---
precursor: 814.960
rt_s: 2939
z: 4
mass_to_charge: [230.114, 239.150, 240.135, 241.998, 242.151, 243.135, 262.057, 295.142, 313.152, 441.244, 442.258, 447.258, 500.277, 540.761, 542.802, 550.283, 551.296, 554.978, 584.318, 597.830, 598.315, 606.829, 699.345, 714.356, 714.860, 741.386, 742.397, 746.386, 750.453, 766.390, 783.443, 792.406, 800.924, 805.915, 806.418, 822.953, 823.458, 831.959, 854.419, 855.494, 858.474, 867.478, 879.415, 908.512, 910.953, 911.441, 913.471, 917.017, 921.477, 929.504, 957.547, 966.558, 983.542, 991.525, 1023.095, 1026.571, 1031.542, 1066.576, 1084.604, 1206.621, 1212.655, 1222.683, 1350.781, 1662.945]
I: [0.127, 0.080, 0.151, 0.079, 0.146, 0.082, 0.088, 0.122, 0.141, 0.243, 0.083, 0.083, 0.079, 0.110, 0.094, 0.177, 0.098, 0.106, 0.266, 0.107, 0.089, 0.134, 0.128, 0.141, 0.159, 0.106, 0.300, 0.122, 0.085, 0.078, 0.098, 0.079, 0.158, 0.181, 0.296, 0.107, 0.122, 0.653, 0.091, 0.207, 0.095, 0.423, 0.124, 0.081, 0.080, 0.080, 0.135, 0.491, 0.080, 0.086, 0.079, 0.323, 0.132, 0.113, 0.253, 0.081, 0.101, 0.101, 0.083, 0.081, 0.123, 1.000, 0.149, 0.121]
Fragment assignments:
230.11	internal QT
242.15	internal LQ
243.14	b2
295.14	internal PSQ-H2O
313.15	internal PSQ
441.24	internal PSQK
447.26	y4
500.28	b4
542.80	b9 2+
554.98	y15 3+
584.32	y5
597.83	b10-H2O 2+
598.32	b10-NH3 2+
606.83	b10 2+
699.35	y6
742.40	b6
783.44	y14 2+
822.95	y15-H2O 2+
823.46	y15-NH3 2+
831.96	y15 2+
855.49	b7
858.47	y16-H2O 2+
867.48	y16 2+
908.51	y17-NH3 2+
913.47	y8
917.02	y17 2+
957.55	y18-H2O 2+
966.56	y18 2+
983.54	b8
1023.10	y19 2+
1026.57	y9
1066.58	b9-H2O
1084.60	b9
1212.66	b10
1222.68	y11
1350.78	y12
1662.95	y15
Possible peptides:
* LEKEELLQTQLVVAPSQKPVITIDHQATK - 0.99
PTMs: none
Calculated mass: 3255.8078 Da
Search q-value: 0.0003
Species: Arabidopsis thaliana
Measured neutral mass: 3255.811 Da

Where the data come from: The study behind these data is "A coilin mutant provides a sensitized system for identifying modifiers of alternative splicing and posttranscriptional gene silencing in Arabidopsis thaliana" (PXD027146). Species of origin: Arabidopsis thaliana. Recorded for this sample: strain: Col-0; material: seedlings; time: 2 weeks old. Proteins were cut into peptides with trypsin. Note that the data were acquired on Q Exactive with HCD fragmentation.